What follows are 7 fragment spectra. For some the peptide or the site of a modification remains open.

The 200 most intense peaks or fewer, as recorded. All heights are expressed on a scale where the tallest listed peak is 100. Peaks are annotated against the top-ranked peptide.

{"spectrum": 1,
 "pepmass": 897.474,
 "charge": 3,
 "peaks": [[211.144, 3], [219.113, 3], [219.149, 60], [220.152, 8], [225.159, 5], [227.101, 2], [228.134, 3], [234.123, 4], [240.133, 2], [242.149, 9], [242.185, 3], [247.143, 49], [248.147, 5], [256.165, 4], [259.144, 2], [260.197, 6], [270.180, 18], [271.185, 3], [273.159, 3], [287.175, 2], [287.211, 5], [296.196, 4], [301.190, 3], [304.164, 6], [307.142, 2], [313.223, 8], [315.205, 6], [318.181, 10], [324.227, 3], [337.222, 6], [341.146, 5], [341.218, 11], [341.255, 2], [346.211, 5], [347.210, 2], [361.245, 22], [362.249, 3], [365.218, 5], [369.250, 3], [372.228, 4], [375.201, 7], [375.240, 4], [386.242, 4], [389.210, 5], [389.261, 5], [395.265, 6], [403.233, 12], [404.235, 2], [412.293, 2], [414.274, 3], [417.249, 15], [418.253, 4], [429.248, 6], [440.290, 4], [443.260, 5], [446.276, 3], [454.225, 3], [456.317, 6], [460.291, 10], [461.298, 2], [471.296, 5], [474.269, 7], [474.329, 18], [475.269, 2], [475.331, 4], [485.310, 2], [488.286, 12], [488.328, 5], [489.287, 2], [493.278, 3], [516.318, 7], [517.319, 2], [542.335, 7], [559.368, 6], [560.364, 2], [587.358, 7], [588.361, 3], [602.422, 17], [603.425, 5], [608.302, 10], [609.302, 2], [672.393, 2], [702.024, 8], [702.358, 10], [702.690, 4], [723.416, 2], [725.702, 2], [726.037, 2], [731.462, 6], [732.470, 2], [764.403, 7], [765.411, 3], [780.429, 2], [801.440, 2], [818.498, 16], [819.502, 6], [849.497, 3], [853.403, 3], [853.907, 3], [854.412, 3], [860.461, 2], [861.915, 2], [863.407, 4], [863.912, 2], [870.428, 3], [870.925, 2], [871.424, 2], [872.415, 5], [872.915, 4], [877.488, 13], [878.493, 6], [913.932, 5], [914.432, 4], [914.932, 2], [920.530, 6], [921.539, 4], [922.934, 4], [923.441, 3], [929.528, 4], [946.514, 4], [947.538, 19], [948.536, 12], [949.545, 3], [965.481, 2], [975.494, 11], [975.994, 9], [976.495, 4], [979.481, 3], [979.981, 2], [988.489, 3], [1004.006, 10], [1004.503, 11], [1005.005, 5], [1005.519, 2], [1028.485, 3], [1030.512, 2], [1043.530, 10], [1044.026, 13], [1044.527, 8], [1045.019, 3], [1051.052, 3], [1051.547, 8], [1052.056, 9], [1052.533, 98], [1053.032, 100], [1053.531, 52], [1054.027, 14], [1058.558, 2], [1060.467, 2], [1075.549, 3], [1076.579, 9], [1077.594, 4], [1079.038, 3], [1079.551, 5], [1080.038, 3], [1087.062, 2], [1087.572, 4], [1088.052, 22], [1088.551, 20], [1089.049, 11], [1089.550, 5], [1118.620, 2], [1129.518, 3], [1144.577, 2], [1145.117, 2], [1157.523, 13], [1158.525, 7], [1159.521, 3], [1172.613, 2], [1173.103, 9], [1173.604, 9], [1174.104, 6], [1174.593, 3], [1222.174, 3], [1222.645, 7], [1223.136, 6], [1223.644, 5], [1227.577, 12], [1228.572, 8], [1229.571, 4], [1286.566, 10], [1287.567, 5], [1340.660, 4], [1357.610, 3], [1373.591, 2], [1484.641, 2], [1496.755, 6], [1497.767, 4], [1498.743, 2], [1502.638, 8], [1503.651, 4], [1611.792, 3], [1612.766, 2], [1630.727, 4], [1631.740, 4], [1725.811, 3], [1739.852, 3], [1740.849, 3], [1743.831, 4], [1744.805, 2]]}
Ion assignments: 260.197 y2 +LK, 361.245 y3 +T, 474.329 y4 +L, 602.422 y5 +K, 731.462 y6 +E, 818.498 y7 +S, 947.538 y8 +E, 474.269 y8^2, 1076.579 y9 +E, 1227.577 y10 +C(+47.98), 1340.660 y11 +L, 1496.755 y12 +R, 1611.792 y13 +D, 1739.852 y14 +Q, 870.428 y14^2, 975.494 y16^2 +PI, 1004.006 y17^2 +G, 1052.533 y18^2 +P, 1088.052 y19^2 +A, 1173.103 y21^2 +GL, 1222.645 y22^2 +V, 247.143 b2 +FV, 346.211 b3 +V, 403.233 b4 +G, 516.318 b5 +L, 587.358 b6 +A, 242.185 y2-H2O, 456.317 y4-H2O, 929.528 y8-H2O, 861.915 y14-NH3^2, 1043.530 y18-H2O^2, 1079.038 y19-H2O^2, 723.416 b8-H2O, 219.149 a2, 375.240 a4, 211.144 internal PI, 242.149 internal IQ, 256.165 internal VVG, 270.180 internal VGL, 341.218 internal VGLA, 365.218 internal PGPI, 369.250 internal VVGL, 493.278 internal PGPIQ, 608.302 internal PGPIQD, 220.152 a2 iso1, 248.147 b2 iso1, 271.185 internal VGL iso1, 362.249 y3 iso1, 404.235 b4 iso1, 475.331 y4 iso1, 517.319 b5 iso1, 588.361 b6 iso1, 603.425 y5 iso1, 609.302 internal PGPIQD iso1, 732.470 y6 iso1, 819.502 y7 iso1, 870.925 y14^2 iso1, 871.424 y14^2 iso2, 948.536 y8 iso1, 949.545 y8 iso2, 975.994 y16^2 iso1, 976.495 y16^2 iso2, 1004.503 y17^2 iso1, 1005.005 y17^2 iso2, 1044.026 y18-H2O^2 iso1, 1044.527 y18-H2O^2 iso2, 1053.032 y18^2 iso1, 1053.531 y18^2 iso2, 1054.027 y18^2 iso3, 1088.551 y19^2 iso1, 1089.049 y19^2 iso2, 1089.550 y19^2 iso3, 1173.604 y21^2 iso1, 1174.104 y21^2 iso2, 1228.572 y10 iso1, 1229.571 y10 iso2, 1497.767 y12 iso1, 1740.849 y14 iso1
Putative peptide: FVVGLAPGPIQDRLC(+47.98)EESEKLTLK (0.90)
Stretches of unproven order: F1-V2, P9-I10, L23-K24

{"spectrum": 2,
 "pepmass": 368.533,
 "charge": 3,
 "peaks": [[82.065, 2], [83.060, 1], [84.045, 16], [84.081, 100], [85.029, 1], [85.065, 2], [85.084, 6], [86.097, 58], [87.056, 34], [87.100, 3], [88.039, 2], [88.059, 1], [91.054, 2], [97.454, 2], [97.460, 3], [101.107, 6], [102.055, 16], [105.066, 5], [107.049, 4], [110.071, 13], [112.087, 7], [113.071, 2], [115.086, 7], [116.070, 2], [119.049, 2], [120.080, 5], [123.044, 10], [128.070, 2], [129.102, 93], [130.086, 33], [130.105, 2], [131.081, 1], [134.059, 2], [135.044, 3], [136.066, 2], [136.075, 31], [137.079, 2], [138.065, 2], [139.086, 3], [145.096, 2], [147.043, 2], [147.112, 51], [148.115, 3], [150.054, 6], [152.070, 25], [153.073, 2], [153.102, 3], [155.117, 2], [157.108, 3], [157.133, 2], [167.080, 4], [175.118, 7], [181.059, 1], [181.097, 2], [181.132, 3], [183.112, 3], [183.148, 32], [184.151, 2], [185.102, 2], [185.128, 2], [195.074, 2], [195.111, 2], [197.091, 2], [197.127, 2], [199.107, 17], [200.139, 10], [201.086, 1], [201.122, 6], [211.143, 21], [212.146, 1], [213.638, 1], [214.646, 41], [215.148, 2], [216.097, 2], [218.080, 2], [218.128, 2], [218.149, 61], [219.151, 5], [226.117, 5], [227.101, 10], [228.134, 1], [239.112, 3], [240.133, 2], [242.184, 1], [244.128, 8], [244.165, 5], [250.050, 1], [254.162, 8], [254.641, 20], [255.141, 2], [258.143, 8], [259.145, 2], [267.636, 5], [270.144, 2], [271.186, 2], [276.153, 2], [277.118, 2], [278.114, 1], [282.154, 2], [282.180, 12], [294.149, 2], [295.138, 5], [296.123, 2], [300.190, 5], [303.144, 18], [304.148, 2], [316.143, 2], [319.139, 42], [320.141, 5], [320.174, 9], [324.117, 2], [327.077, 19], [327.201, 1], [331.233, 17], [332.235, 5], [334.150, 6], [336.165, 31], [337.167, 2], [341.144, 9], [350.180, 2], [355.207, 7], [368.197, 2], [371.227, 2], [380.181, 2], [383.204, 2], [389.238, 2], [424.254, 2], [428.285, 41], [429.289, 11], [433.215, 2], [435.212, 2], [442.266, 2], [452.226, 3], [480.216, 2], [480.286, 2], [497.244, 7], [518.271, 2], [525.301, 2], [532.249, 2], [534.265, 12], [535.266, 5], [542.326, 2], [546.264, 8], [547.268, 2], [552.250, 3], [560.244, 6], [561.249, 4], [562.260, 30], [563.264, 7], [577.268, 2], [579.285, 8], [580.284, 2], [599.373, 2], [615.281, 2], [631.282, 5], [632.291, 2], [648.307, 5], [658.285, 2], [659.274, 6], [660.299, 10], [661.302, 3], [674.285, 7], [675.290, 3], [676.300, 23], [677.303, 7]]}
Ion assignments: 147.112 y1 +K, 218.149 y2 +A, 331.233 y3 +I, 428.285 y4 +P, 214.646 y4^2, 542.326 y5 +N, 320.174 b2 +YR, 433.215 b3 +P(+15.99), 562.260 b4 +E, 676.300 b5 +N, 129.102 y1-H2O, 130.086 y1-NH3, 200.139 y2-H2O, 201.122 y2-NH3, 525.301 y5-NH3, 303.144 b2-NH3, 658.285 b5-H2O, 659.274 b5-NH3, 435.212 b7-NH3^2, 534.265 a4, 648.307 a5, 282.180 internal PIA, 341.144 internal ENP, 84.045 imm. E-H2O, 84.081 imm. K-NH3, 86.097 imm. L/I, 87.056 imm. N, 101.107 imm. K, 102.055 imm. E, 112.087 imm. R-NH3, 136.075 imm. Y, 85.084 imm. K-NH3 iso1, 87.100 imm. L/I iso1, 88.059 imm. N iso1, 130.105 y1-H2O iso1, 137.079 imm. Y iso1, 148.115 y1 iso1, 215.148 y4^2 iso1, 219.151 y2 iso1, 304.148 b2-NH3 iso1, 332.235 y3 iso1, 429.289 y4 iso1, 535.266 a4 iso1, 563.264 b4 iso1, 677.303 b5 iso1
Putative peptide: YRP(+15.99)ENPIAK (0.65)

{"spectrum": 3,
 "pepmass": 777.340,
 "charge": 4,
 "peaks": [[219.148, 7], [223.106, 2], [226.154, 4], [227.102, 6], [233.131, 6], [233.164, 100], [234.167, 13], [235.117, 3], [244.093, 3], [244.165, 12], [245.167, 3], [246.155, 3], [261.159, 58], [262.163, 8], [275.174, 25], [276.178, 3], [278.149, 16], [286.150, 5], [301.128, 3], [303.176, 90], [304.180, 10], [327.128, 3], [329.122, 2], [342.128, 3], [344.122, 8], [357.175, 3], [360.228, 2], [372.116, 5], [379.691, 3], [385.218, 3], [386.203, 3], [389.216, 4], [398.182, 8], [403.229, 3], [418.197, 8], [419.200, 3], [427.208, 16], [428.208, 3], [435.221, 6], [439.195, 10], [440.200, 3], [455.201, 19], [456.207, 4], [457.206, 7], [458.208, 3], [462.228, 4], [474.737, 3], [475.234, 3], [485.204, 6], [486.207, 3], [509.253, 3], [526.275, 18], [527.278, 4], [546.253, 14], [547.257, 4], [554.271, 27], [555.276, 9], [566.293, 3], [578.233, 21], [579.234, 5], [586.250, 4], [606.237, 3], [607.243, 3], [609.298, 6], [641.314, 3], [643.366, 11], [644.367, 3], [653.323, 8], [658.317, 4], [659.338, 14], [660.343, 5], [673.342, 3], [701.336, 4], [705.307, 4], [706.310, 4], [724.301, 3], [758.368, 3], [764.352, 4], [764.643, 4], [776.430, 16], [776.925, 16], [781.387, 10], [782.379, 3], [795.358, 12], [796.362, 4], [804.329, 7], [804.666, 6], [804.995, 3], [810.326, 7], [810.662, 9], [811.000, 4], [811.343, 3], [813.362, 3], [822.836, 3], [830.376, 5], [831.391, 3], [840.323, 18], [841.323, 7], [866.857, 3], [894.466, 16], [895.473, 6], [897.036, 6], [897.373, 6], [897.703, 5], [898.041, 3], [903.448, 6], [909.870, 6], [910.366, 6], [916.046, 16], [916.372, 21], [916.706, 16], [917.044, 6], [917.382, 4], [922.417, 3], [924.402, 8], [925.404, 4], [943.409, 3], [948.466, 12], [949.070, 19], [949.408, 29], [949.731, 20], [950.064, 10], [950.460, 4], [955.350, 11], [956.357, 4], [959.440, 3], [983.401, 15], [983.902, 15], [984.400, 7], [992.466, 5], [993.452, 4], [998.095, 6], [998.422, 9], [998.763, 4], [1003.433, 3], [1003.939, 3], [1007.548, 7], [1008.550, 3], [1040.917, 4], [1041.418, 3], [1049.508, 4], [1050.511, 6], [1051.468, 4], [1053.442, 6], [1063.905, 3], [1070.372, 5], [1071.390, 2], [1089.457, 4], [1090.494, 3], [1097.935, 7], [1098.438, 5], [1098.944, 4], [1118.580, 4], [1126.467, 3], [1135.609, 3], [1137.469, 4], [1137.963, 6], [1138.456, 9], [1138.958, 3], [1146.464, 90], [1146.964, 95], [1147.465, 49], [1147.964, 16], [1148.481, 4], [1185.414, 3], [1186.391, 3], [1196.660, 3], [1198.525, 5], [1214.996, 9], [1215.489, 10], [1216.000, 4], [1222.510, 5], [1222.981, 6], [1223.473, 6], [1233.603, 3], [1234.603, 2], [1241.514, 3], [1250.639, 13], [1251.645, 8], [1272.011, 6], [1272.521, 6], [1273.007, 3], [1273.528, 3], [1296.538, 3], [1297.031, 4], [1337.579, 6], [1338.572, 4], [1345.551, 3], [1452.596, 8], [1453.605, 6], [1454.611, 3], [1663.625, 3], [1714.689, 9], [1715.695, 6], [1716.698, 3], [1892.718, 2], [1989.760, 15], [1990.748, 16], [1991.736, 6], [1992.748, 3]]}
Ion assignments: 303.176 y2 +QR, 578.233 y4 +C(+57.02)D, 840.323 y6 +FD, 955.350 y7 +D, 1070.372 y8 +D, 1185.414 y9 +D, 822.836 y13^2, 909.870 y15^2 +SS, 983.401 y16^2 +F, 1040.917 y17^2 +D, 1097.935 y18^2 +N, 1146.464 y19^2 +P, 764.643 y19^3, 1214.996 y20^2 +H, 810.326 y20^3, 1296.538 y21^2 +Y, 897.036 y22^3 +P, 916.046 y23^3 +G, 949.070 y24^3 +V, 998.095 y25^3 +F, 261.159 b2 +LF, 360.228 b3 +V, 286.150 y2-NH3, 1714.689 y14-NH3, 1137.469 y19-H2O^2, 1198.525 b21-NH3^2, 233.164 a2, 235.117 internal HP, 244.093 internal DQ, 301.128 internal YH, 327.128 internal PND, 398.182 internal PYH, 419.200 internal FRD, 455.201 internal GPYH, 724.301 internal PYHPND, 234.167 a2 iso1, 262.163 b2 iso1, 304.180 y2 iso1, 456.207 internal GPYH iso1, 579.234 y4 iso1, 810.662 y20^3 iso1, 811.000 y20^3 iso2, 841.323 y6 iso1, 897.373 y22^3 iso1, 897.703 y22^3 iso2, 898.041 y22^3 iso3, 910.366 y15^2 iso1, 916.372 y23^3 iso1, 916.706 y23^3 iso2, 917.044 y23^3 iso3, 949.408 y24^3 iso1, 956.357 y7 iso1, 983.902 y16^2 iso1, 984.400 y16^2 iso2, 998.422 y25^3 iso1, 998.763 y25^3 iso2, 1041.418 y17^2 iso1, 1098.438 y18^2 iso1, 1098.944 y18^2 iso2, 1137.963 y19-H2O^2 iso1, 1138.456 y19-H2O^2 iso2, 1138.958 y19-H2O^2 iso3, 1146.964 y19^2 iso1, 1147.465 y19^2 iso2, 1147.964 y19^2 iso3, 1215.489 y20^2 iso1, 1216.000 y20^2 iso2, 1297.031 y21^2 iso1, 1715.695 y14-NH3 iso1, 1716.698 y14-NH3 iso2
Putative peptide: LFVGPYHPNDFSSGVFRDDDFDC(+57.02)DQR isolated at M+1 (0.99)
Stretches of unproven order: G14-R17, F21-D22, C23-D24, Q25-R26

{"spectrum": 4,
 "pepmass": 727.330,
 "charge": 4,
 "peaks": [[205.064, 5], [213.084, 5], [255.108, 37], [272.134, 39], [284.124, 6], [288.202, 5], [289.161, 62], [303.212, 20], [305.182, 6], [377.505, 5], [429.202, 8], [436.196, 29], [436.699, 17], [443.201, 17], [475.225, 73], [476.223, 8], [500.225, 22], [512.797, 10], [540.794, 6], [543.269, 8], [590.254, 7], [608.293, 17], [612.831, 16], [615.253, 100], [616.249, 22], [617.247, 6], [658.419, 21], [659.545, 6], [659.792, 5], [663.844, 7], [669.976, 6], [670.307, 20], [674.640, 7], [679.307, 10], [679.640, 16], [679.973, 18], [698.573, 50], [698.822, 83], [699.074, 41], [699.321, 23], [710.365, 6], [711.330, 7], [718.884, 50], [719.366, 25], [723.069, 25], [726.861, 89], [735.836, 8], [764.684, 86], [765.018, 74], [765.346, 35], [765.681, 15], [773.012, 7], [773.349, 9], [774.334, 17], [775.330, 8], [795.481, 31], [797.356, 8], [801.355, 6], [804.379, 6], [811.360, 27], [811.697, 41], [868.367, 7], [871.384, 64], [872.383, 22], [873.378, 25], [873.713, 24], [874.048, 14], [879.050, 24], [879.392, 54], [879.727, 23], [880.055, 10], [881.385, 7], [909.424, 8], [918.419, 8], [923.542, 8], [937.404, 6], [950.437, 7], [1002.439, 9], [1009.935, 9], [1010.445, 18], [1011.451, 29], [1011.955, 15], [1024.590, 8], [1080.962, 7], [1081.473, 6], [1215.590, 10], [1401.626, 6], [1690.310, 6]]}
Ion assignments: 289.161 y2 +NR, 475.225 y4 +GE, 590.254 y5 +N(+0.98), 774.334 y7 +PS, 871.384 y8 +P, 436.196 y8^2, 735.836 y12^2, 1011.451 y17^2, 674.640 y17^3, 764.684 y19^3 +NR, 879.050 y22^3 +PMD, 659.545 y22^4, 698.573 y23^4 +R, 272.134 b2 +DR, 500.225 b4 +PM, 615.253 b5 +D, 443.201 b7^2 +NR, 679.307 b16^3, 773.012 b19^3 +PPS, 811.360 b20^3 +N(+0.98), 873.378 b22^3 +GE, 1002.439 y17-H2O^2, 255.108 b2-NH3, 868.367 b7-NH3, 881.385 b14-NH3^2, 1009.935 b16-NH3^2, 723.069 precursor-NH3^4, 436.699 y8^2 iso1, 659.792 y22^4 iso1, 679.640 b16^3 iso1, 679.973 b16^3 iso2, 698.822 y23^4 iso1, 699.074 y23^4 iso2, 699.321 y23^4 iso3, 765.018 y19^3 iso1, 765.346 y19^3 iso2, 765.681 y19^3 iso3, 773.349 b19^3 iso1, 775.330 y7 iso1, 811.697 b20^3 iso1, 872.383 y8 iso1, 873.713 b22^3 iso1, 874.048 b22^3 iso2, 879.392 y22^3 iso1, 879.727 y22^3 iso2, 880.055 y22^3 iso3, 1010.445 b16-NH3^2 iso1, 1011.955 y17^2 iso1
Putative peptide: DRPMDNRPPQNDRWQEPPSN(+0.98)GENR (0.90)
Stretches of unproven order: P3-M4, N6-R7, P8-D12, R13-E16, P18-S19, G21-E22, N23-R24

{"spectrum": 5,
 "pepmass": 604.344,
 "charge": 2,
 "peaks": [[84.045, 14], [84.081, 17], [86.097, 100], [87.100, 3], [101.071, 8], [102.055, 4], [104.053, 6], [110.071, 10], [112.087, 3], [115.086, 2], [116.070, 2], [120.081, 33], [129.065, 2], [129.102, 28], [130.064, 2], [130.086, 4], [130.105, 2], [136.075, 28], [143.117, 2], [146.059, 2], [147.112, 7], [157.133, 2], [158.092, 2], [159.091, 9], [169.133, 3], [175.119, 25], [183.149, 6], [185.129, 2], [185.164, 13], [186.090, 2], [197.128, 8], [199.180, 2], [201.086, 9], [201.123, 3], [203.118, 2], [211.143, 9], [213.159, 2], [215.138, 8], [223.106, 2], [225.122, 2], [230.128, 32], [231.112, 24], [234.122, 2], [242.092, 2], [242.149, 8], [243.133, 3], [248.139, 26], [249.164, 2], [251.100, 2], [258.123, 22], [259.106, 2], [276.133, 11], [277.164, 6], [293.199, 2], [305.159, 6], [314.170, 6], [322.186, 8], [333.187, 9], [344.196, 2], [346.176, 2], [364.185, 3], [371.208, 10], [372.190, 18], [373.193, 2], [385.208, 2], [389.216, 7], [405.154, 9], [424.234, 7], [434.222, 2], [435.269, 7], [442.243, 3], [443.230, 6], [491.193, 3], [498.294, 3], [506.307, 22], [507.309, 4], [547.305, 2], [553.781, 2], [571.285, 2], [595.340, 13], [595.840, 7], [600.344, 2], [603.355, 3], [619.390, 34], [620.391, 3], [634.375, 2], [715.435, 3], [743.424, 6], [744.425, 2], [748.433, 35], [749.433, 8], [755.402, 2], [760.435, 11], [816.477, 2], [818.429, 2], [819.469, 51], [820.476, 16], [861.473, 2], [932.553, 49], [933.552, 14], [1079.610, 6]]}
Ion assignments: 175.119 y1 +R, 322.186 y2 +F, 435.269 y3 +I, 506.307 y4 +A, 619.390 y5 +I, 748.433 y6 +E, 819.469 y7 +A, 932.553 y8 +L, 1079.610 y9 +F, 276.133 b2 +QF, 389.216 b3 +L, 158.092 y1-NH3, 305.159 y2-NH3, 258.123 b2-H2O, 259.106 b2-NH3, 371.208 b3-H2O, 372.190 b3-NH3, 442.243 b4-H2O, 443.230 b4-NH3, 571.285 b5-H2O, 755.402 b7-H2O, 101.071 a1, 248.139 a2, 595.340 precursor-H2O^2, 157.133 internal LA-CO, 185.129 internal LA, 201.086 internal AE, 215.138 internal EI-CO, 225.122 internal EI-H2O, 243.133 internal EI, 314.170 internal LAE, 385.208 internal AEIA, 84.045 imm. E-H2O, 86.097 imm. L/I, 102.055 imm. E, 112.087 imm. R-NH3, 120.081 imm. F, 87.100 imm. L/I iso1, 373.193 b3-NH3 iso1, 507.309 y4 iso1, 595.840 precursor-H2O^2 iso1, 620.391 y5 iso1, 749.433 y6 iso1, 820.476 y7 iso1, 933.552 y8 iso1
Putative peptide: QFLAEIAIFR (0.75)

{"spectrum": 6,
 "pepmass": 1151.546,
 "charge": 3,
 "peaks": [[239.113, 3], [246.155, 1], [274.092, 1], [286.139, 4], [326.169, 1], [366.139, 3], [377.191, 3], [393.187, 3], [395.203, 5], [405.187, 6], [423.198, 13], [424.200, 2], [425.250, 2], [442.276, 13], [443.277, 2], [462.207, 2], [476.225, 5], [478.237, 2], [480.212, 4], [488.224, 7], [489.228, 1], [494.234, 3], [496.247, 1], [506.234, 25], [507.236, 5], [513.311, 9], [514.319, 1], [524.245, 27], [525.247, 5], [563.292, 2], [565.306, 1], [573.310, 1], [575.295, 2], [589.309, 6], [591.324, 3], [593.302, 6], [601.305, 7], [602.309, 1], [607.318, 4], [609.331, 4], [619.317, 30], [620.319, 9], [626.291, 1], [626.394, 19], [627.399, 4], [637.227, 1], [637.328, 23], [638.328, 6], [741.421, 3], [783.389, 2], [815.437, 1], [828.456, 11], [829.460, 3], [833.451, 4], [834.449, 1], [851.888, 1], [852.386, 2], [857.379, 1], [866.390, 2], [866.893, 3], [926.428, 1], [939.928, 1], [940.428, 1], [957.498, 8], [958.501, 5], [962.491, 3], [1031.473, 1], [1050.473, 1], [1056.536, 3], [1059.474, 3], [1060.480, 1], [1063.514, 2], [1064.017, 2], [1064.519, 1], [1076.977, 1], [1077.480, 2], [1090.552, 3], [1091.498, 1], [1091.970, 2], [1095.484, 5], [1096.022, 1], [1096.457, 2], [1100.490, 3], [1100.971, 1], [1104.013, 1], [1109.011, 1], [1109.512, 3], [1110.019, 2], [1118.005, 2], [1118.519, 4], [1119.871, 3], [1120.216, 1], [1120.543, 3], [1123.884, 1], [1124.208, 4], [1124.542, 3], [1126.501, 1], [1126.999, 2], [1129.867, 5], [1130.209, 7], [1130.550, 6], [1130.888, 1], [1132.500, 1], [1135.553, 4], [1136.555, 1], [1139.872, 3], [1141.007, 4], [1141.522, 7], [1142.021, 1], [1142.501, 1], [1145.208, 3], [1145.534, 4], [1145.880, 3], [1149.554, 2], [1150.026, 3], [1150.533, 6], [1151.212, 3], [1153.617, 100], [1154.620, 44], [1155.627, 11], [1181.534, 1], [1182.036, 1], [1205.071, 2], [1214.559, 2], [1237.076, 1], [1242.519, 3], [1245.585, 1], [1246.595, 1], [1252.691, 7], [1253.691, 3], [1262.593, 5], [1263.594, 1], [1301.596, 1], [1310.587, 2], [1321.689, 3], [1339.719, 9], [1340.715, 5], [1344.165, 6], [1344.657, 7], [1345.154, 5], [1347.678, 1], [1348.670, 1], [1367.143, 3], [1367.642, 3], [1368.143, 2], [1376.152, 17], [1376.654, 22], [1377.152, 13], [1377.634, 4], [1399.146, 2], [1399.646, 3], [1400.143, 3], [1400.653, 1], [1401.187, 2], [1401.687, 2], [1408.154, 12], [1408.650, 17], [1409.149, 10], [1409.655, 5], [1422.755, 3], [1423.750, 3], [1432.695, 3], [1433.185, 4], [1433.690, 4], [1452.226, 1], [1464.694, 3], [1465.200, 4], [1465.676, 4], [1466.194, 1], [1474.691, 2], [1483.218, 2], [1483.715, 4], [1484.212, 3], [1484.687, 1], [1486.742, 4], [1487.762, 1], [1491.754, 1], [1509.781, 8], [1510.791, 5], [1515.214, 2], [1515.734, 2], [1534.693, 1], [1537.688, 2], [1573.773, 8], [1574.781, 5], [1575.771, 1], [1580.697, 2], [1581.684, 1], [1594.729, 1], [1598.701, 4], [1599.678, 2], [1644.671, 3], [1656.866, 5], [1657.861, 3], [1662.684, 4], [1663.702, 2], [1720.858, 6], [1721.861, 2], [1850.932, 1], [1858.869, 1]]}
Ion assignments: no assignments
Putative peptide: unidentified

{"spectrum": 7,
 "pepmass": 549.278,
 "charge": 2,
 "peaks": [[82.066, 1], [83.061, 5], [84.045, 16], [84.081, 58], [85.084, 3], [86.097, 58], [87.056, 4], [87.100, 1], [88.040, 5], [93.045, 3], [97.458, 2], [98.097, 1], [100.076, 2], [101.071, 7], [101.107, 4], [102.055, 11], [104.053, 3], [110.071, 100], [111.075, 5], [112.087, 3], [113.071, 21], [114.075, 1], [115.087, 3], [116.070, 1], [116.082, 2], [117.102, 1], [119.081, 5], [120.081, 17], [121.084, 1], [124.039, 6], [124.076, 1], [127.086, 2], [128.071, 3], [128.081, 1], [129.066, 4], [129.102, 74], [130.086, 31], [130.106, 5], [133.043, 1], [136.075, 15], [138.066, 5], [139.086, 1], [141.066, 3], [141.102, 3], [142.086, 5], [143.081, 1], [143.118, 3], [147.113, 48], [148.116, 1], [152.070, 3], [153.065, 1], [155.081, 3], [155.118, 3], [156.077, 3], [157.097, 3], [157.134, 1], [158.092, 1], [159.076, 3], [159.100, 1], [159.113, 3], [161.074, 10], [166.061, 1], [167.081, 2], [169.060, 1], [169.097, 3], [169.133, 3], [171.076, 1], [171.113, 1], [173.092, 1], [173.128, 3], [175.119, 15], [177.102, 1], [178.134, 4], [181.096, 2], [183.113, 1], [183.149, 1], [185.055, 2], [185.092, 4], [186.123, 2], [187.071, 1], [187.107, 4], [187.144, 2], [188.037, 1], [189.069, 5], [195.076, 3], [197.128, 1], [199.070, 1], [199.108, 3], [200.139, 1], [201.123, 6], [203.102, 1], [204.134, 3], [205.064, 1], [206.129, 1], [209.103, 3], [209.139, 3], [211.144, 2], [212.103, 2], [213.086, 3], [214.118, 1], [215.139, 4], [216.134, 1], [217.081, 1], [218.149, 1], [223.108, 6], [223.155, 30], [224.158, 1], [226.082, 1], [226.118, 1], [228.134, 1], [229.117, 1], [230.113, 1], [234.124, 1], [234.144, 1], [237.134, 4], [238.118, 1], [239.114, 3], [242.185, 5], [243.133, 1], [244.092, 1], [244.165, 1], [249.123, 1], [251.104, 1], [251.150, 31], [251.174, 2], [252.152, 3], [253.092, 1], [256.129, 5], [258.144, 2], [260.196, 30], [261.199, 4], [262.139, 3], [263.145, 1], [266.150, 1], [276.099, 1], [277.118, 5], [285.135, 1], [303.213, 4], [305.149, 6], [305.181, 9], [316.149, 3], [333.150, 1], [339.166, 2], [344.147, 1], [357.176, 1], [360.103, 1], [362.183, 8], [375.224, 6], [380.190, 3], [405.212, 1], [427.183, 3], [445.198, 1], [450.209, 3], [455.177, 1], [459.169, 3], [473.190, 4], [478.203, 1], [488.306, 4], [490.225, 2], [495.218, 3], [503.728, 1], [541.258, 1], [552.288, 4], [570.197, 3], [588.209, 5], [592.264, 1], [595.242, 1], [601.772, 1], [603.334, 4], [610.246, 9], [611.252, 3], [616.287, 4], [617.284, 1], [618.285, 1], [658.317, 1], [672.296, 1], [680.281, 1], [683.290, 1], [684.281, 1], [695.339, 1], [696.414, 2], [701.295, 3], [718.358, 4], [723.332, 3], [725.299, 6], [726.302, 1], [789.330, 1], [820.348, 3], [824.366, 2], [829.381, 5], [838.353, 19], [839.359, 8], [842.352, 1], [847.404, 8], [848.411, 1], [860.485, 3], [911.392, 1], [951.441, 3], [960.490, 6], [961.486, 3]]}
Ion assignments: 147.113 y1 +K, 260.196 y2 +L, 375.224 y3 +D, 488.306 y4 +I, 603.334 y5 +D, 718.358 y6 +N(+0.98), 847.404 y7 +E, 960.490 y8 +L, 251.150 b2 +HL, 380.190 b3 +E, 495.218 b4 +N(+0.98), 610.246 b5 +D, 723.332 b6 +I, 838.353 b7 +D, 951.441 b8 +L, 129.102 y1-H2O, 130.086 y1-NH3, 242.185 y2-H2O, 362.183 b3-H2O, 820.348 b7-H2O, 223.155 a2, 695.339 a6, 201.123 internal DI-CO, 215.139 internal LE-CO, 229.117 internal DI, 243.133 internal LE, 344.147 internal N(+0.98)DI, 360.103 internal EN(+0.98)D, 459.169 internal N(+0.98)DID, 473.190 internal LEN(+0.98)D, 84.045 imm. E-H2O, 84.081 imm. K-NH3, 86.097 imm. L/I, 88.040 imm. D, 101.107 imm. K, 102.055 imm. E, 110.071 imm. H, 85.084 imm. K-NH3 iso1, 87.100 imm. L/I iso1, 111.075 imm. H iso1, 130.106 y1-H2O iso1, 148.116 y1 iso1, 224.158 a2 iso1, 252.152 b2 iso1, 261.199 y2 iso1, 611.252 b5 iso1, 839.359 b7 iso1, 848.411 y7 iso1, 961.486 y8 iso1
Putative peptide: HLEN(+0.98)DIDLK (0.99)
Stretches of unproven order: none

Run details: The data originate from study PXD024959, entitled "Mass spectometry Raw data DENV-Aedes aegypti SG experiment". Species in the dataset: Aedes aegypti and Dengue virus. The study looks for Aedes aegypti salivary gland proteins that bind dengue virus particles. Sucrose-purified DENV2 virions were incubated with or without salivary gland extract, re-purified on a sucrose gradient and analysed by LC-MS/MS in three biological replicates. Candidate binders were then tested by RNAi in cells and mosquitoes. The peptides come from proteins digested with trypsin.